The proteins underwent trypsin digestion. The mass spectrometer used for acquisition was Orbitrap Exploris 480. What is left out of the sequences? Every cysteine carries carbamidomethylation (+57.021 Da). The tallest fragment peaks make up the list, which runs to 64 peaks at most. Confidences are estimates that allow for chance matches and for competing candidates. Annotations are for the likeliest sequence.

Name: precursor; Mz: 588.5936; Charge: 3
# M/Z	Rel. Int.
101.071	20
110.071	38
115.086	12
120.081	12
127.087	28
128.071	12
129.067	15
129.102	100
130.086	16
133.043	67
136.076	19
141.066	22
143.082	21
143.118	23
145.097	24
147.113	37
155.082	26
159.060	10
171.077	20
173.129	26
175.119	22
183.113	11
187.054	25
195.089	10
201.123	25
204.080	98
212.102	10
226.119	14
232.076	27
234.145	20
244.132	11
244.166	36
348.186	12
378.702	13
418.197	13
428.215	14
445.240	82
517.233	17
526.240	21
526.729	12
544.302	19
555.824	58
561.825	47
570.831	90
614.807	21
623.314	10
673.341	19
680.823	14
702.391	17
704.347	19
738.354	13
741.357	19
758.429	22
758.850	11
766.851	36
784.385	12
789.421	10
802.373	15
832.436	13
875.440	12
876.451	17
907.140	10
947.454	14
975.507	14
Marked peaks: y1 147.113; y2 234.145; y3 348.186; y4 445.240; y5 544.302; y6 704.347; y7 832.436; y8 947.454; y11^2+ 623.314; y12^2+ 680.823; y13^2+ 738.354; y14^2+ 766.851; y15^2+ 802.373; b2 232.076; y1-H2O 129.102; y1-NH3 130.086; y4-NH3 428.215; y11-NH3^2+ 614.807; a1 133.043; a2 204.080; imm. Q 101.071
Proposed sequence: CAGDDQGLDKCVPNSK - 99%
Molecular formula: C69H114N22O28S2
Calculated mass: 1762.7614 Da
Backbone bonds with an ion: 13 of 15
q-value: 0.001
Precursor neutral mass: 1762.759 Da
Termini: one end was not made by the enzyme
Order not shown by the fragments: Q6-L8